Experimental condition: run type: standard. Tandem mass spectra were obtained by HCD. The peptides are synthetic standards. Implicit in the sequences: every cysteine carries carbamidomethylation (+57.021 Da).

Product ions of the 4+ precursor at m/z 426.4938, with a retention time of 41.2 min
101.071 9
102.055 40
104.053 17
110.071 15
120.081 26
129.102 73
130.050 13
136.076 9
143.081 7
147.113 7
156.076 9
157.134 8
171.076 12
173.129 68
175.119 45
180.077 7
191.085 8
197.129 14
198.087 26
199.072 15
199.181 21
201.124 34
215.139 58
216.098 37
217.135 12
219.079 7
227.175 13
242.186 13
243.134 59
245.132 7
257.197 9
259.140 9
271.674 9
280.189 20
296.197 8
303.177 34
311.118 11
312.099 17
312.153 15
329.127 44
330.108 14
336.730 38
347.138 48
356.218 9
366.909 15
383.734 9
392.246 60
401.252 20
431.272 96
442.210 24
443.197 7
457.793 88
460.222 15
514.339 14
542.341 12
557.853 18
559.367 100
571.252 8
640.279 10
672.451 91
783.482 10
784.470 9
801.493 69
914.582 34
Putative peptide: QSMLESLLEIKKQR (secure)
Modified residues: none
Elemental formula: C73H131N21O23S
Monoisotopic mass: 1701.9447 Da
Precursor mass error: +0.8 ppm
Share of listed intensity explained: 83%
Bond coverage: 12 of 13
Precursor neutral mass: 1701.946 Da
What each peak is: 175.119 (y(1)), 303.177 (y(2)), 431.272 (y(3)), 559.367 (y(4)), 280.189 (y(4)^2), 672.451 (y(5)), 336.730 (y(5)^2), 801.493 (y(6)), 401.252 (y(6)^2), 914.582 (y(7)), 457.793 (y(7)^2), 514.339 (y(8)^2), 557.853 (y(9)^2), 216.098 (b(2)), 347.138 (b(3)), 460.222 (b(4)), 542.341 (y(4)-NH3), 271.674 (y(4)-NH3^2), 783.482 (y(6)-H2O), 784.470 (y(6)-NH3), 392.246 (y(6)-H2O^2), 198.087 (b(2)-H2O), 199.072 (b(2)-NH3), 329.127 (b(3)-H2O), 330.108 (b(3)-NH3), 442.210 (b(4)-H2O), 443.197 (b(4)-NH3), 571.252 (b(5)-H2O), 101.071 (a(1)), 173.129 (int(SL-CO)), 191.085 (int(SM-CO)), 199.181 (int(LL-CO)), 201.124 (int(SL)), 215.139 (int(LE-CO)), 217.135 (int(ML-CO)), 219.079 (int(SM)), 227.175 (int(LL)), 242.186 (int(IK)), 243.134 (int(LE)), 245.132 (int(ML)), 257.197 (int(KK)), 356.218 (int(LLE)), 102.055 (immonium E), 104.053 (immonium M)